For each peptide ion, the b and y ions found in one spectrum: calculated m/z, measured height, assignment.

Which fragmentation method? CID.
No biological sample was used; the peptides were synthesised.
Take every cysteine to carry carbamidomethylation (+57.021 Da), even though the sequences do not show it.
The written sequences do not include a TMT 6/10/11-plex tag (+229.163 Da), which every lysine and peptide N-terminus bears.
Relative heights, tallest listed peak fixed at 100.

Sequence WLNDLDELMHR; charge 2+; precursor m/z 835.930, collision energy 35
312.178  2 <y2>
343.176  3 <y5(2+)>
416.250  21 <b1>
443.218  4 <y3>
529.334  14 <b2>
556.302  27 <y4>
628.309  1 <y10(2+)>
643.377  10 <b3>
685.345  98 <y5>
748.874  5 <b10(2+)>
758.403  93 <b4>
800.372  10 <y6>
871.488  9 <b5>
913.456  76 <y7>
986.514  100 <b6>
1028.483  10 <y8>
1115.557  27 <b7>
1142.526  23 <y9>
1228.641  16 <b8>
1255.610  28 <y10>
1359.682  21 <b9>
1496.740  16 <b10>

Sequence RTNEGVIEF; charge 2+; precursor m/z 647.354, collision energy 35
295.129  1 <y2>
365.706  6 <b4(2+)>
386.271  2 <b1>
394.217  7 <b5(2+)>
408.213  1 <y3>
443.751  27 <b6(2+)>
500.293  42 <b7(2+)>
507.281  1 <y4>
564.303  5 <y5>
564.814  100 <b8(2+)>
601.362  3 <b3>
730.405  4 <b4>
787.426  4 <b5>
886.494  20 <b6>
999.578  15 <b7>
1128.621  3 <b8>

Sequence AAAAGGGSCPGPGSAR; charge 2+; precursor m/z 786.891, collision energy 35
246.156  4 <y2>
301.207  34 <b1>
333.188  4 <y3>
372.244  44 <b2>
390.210  1 <y4>
401.187  1 <y8(2+)>
443.282  58 <b3>
444.703  8 <y9(2+)>
487.262  10 <y5>
501.725  3 <y11(2+)>
514.319  68 <b4>
530.235  6 <y12(2+)>
544.284  8 <y6>
571.340  19 <b5>
601.273  6 <y14(2+)>
628.362  21 <b6>
641.337  61 <y7>
685.383  19 <b7>
772.415  26 <b8>
801.367  14 <y8>
888.399  12 <y9>
932.446  69 <b9>
945.421  18 <y10>
1002.442  30 <y11>
1059.464  100 <y12>
1086.520  12 <b11>
1130.501  68 <y13>
1201.538  55 <y14>
1240.594  6 <b13>
1272.575  42 <y15>
1327.626  5 <b14>
1398.663  9 <b15>

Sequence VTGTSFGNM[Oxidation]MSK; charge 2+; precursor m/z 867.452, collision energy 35
329.239  100 <b1>
376.276  50 <y1>
463.308  50 <y2>
675.387  50 <b5>
822.456  50 <b6>
912.448  50 <y6>
1405.665  100 <y11>

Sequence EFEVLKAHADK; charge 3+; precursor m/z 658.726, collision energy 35
350.203  4 <y4(2+)>
359.213  12 <b1>
376.276  59 <y1>
385.722  2 <y5(2+)>
491.303  15 <y2>
506.281  5 <b2>
562.340  25 <y3>
564.351  18 <y6(2+)>
602.871  59 <b6(2+)>
620.893  10 <y7(2+)>
635.324  20 <b3>
638.389  45 <b7(2+)>
670.427  17 <y8(2+)>
699.399  25 <y4>
706.919  42 <b8(2+)>
734.392  19 <b4>
742.437  22 <b9(2+)>
770.436  22 <y5>
799.951  100 <b10(2+)>
808.482  47 <y10(2+)>
847.476  10 <b5>
1127.694  2 <y6>
1204.734  3 <b6>
1240.778  2 <y7>
1275.771  3 <b7>

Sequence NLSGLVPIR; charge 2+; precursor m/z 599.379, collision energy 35
175.119  7 <y1>
299.208  2 <y5(2+)>
344.213  25 <b1>
385.256  20 <y3>
457.297  18 <b2>
484.324  6 <y4>
544.329  12 <b3>
601.351  3 <b4>
654.430  17 <y6>
714.435  54 <b5>
741.462  38 <y7>
813.503  100 <b6>
854.546  24 <y8>
910.556  4 <b7>
1023.640  21 <b8>

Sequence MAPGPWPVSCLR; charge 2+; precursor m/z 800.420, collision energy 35
361.211  32 <b1>
432.248  40 <b2>
448.234  2 <y3>
507.763  1 <y8(2+)>
529.301  3 <b3>
535.266  5 <y4>
536.274  2 <y9(2+)>
584.800  3 <y10(2+)>
586.322  8 <b4>
620.319  6 <y11(2+)>
634.334  5 <y5>
683.375  2 <b5>
731.387  24 <y6>
869.454  20 <b6>
917.466  2 <y7>
966.507  1 <b7>
1014.519  10 <y8>
1065.575  8 <b8>
1071.540  10 <y9>
1152.607  4 <b9>
1168.593  100 <y10>
1239.630  26 <y11>
1312.638  2 <b10>
1425.722  3 <b11>

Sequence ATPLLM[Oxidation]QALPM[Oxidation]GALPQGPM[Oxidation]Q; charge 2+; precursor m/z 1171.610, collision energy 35
391.165  3 <y3>
402.255  2 <b2>
448.186  8 <y4>
576.245  3 <y5>
612.392  3 <b4>
673.297  100 <y6>
725.476  7 <b5>
786.381  15 <y7>
872.511  3 <b6>
914.440  3 <y9>
1000.570  7 <b7>
1071.607  25 <b8>
1158.528  37 <y11>
1184.691  70 <b9>
1271.612  8 <y12>
1342.649  2 <y13>
1428.779  3 <b11>
1470.708  2 <y14>
1556.838  13 <b13>
1617.743  2 <y15>
1669.922  82 <b14>
1895.033  5 <b16>
1940.964  2 <y18>
1952.055  2 <b17>

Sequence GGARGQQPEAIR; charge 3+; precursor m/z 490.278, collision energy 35
175.119  16 <y1>
286.179  9 <b4(2+)>
287.192  1 <b1>
288.203  3 <y2>
293.171  7 <y5(2+)>
314.690  3 <b5(2+)>
344.213  2 <b2>
359.240  22 <y3>
378.719  6 <b6(2+)>
415.250  8 <b3>
421.230  1 <y7(2+)>
442.749  23 <b7(2+)>
449.741  1 <y8(2+)>
527.791  2 <y9(2+)>
555.796  57 <b9(2+)>
563.310  1 <y10(2+)>
571.351  2 <b4>
585.336  41 <y5>
591.315  100 <b10(2+)>
628.373  2 <b5>
647.857  61 <b11(2+)>
713.394  5 <y6>
841.453  1 <y7>
884.490  2 <b7>
898.474  6 <y8>
1181.622  1 <b10>

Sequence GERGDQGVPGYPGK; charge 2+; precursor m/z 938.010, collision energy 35
376.276  8 <y1>
416.234  2 <b2>
433.297  2 <y2>
530.350  60 <y3>
572.335  5 <b3>
629.357  1 <b4>
673.339  4 <b11(2+)>
693.413  7 <y4>
721.865  2 <b12(2+)>
730.396  13 <y12(2+)>
744.384  70 <b5>
750.435  4 <y5>
847.488  100 <y6>
872.442  4 <b6>
929.464  15 <b7>
946.556  2 <y7>
1003.577  4 <y8>
1028.532  58 <b8>
1125.585  2 <b9>
1131.636  28 <y9>
1182.606  6 <b10>
1303.684  5 <y11>
1345.670  42 <b11>
1442.723  1 <b12>
1459.786  2 <y12>
1499.744  2 <b13>

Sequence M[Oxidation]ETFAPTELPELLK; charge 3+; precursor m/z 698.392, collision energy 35
245.184  1 <y2(2+)>
366.247  2 <y4(2+)>
376.276  100 <y1>
377.206  21 <b1>
414.773  66 <y5(2+)>
471.315  8 <y6(2+)>
489.360  68 <y2>
506.248  2 <b2>
535.837  3 <y7(2+)>
586.360  16 <y8(2+)>
602.444  20 <y3>
607.296  2 <b3>
634.887  30 <y9(2+)>
670.405  5 <y10(2+)>
731.486  4 <y4>
743.940  2 <y11(2+)>
754.364  4 <b4>
825.401  25 <b5>
828.539  67 <y5>
922.454  1 <b6>
941.623  3 <y6>
1023.502  2 <b7>
1070.666  2 <y7>
1152.544  9 <b8>
1265.629  20 <b9>
1268.766  3 <y9>